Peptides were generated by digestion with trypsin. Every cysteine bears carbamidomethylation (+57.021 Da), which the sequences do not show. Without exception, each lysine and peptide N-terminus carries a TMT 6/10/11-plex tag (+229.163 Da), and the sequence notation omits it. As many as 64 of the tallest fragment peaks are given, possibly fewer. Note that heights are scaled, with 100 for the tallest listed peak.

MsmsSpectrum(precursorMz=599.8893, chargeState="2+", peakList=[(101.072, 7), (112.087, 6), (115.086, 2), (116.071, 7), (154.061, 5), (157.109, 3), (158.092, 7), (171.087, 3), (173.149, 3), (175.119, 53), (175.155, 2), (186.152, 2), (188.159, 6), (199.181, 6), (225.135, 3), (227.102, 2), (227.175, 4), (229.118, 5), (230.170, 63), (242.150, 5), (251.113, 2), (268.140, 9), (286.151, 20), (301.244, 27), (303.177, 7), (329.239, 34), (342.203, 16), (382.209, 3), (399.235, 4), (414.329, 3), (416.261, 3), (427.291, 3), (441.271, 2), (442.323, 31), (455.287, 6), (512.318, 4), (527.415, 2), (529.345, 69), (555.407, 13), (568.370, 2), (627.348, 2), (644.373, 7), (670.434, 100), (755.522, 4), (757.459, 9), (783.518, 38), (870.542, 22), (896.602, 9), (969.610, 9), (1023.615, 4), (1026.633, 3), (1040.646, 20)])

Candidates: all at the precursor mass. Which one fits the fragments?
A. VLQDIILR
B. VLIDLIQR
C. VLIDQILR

(B)

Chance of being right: 98%
Ions assigned: y1 175.119, y2 303.177, y3 416.261, y4 529.345, y5 644.373, y6 757.459, y7 870.542, b1 329.239, b2 442.323, b3 555.407, b4 670.434, b5 783.518, b6 896.602, y1-18 157.109, y1-17 158.092, y2-17 286.151, y3-17 399.235, y4-17 512.318, y5-17 627.348, a1 301.244, a2 414.329, a3 527.415, a5 755.522, int(LI-28) 199.181, int(LI) 227.175, int(ID) 229.118, int(IQ) 242.150, int(LID) 342.203, int(LIDL) 455.287, Q immonium 101.072, R-17 immonium 112.087, whole tag 230.170